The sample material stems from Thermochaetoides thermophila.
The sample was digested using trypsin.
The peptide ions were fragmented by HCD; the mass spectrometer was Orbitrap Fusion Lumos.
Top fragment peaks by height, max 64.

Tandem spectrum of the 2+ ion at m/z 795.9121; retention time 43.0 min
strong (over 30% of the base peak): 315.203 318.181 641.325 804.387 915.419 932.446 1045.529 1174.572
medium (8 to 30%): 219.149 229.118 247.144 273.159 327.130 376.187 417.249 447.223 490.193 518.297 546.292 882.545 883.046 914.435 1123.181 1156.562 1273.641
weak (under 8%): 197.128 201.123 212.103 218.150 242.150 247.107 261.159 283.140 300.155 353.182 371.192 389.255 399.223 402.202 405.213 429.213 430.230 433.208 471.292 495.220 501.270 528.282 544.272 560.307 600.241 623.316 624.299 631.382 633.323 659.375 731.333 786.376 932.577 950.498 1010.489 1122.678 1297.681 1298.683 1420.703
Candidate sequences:
1) GLFVEIQYPNDPAK | very strong
Chemical formula: C74H111N17O22 | Monoisotopic mass: 1589.8090 Da | Explained intensity: 83% | Precursor neutral mass: 1589.810 Da | Order not fixed by the main ion series: G1-L2, A13-K14
Interpreted peaks:
y6: 641.33
y7: 804.39
y10: 1174.57
b3: 318.18
y3: 315.20
y9: 1045.53
y8-NH3: 915.42
y8: 932.45
int(FV-CO): 219.15
y11: 1273.64
int(PND): 327.13
b5: 546.29
int(FV): 247.14
int(FVE): 376.19
b4: 417.25
int(YPND): 490.19
int(VE): 229.12
y8-H2O: 914.44
y10-H2O: 1156.56
a5: 518.30
a4: 389.26
y4: 430.23
int(EIQ): 371.19
int(EIQ-H2O): 353.18
y7-H2O: 786.38
int(IQ): 242.15
b6: 659.38
y6-NH3: 624.30
int(PNDPA): 495.22
y5: 544.27
y2-NH3: 201.12
a6: 631.38
y12: 1420.70
int(LF): 261.16
y6-H2O: 623.32
y2: 218.15
int(IQY): 405.21
b8: 950.50
int(PN): 212.10
b5-H2O: 528.28